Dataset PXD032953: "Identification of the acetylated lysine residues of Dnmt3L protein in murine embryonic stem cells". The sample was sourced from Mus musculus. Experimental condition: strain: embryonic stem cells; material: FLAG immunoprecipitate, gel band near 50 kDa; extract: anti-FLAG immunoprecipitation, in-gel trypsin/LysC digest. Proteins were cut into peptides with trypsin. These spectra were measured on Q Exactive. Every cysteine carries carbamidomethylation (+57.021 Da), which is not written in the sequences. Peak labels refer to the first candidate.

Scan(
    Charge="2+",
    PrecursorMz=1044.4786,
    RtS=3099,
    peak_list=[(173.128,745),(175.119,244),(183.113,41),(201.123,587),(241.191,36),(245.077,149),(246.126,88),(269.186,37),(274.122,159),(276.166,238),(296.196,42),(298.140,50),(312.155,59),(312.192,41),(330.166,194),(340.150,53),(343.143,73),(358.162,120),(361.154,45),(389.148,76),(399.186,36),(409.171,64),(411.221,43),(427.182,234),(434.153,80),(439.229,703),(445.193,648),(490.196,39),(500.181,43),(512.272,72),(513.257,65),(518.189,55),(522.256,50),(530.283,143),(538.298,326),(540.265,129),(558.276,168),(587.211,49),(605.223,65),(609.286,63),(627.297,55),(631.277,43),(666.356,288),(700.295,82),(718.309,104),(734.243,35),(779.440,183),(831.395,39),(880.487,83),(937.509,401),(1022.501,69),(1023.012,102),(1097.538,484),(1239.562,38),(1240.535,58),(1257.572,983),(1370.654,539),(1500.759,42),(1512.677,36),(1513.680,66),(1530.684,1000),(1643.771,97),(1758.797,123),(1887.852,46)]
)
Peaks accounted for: [(173.13, "a2"), (175.12, "y1"), (183.11, "b2-H2O"), (201.12, "b2"), (245.08, "internal ED"), (246.13, "internal IC-CO"), (274.12, "internal IC"), (276.17, "y2"), (312.16, "b3-H2O"), (330.17, "b3"), (340.15, "internal IED-H2O"), (358.16, "internal IED"), (389.15, "internal DIC"), (427.18, "b4-H2O"), (434.15, "internal CLC"), (439.23, "y3"), (445.19, "b4"), (518.19, "internal EDIC"), (530.28, "a5"), (538.30, "y4"), (540.27, "b5-H2O"), (558.28, "b5"), (666.36, "y5"), (700.30, "b6-H2O"), (718.31, "b6"), (779.44, "y6"), (831.40, "b7"), (880.49, "y7"), (937.51, "y8"), (1097.54, "y9"), (1239.56, "y10-H2O"), (1240.54, "y10-NH3"), (1257.57, "y10"), (1370.65, "y11"), (1512.68, "y12-H2O"), (1513.68, "y12-H2O 13C"), (1530.68, "y12"), (1643.77, "y13"), (1758.80, "y14"), (1887.85, "y15")]
Candidate peptides:
#1 SIEDICLCCGTLQVYTR | 0.99
Chemical formula: C86H142N24O30S3; Monoisotopic mass: 2086.9486 Da; Explained intensity: 89%; Bonds covered: 15 of 16; Protein: DNA (cytosine-5)-methyltransferase 3-like (Dnmt3l, Q9CWR8); Residues: 82-98; Taxon: Mus musculus; Measured neutral mass: 2086.943 Da; Order not shown by the fragments: S1-I2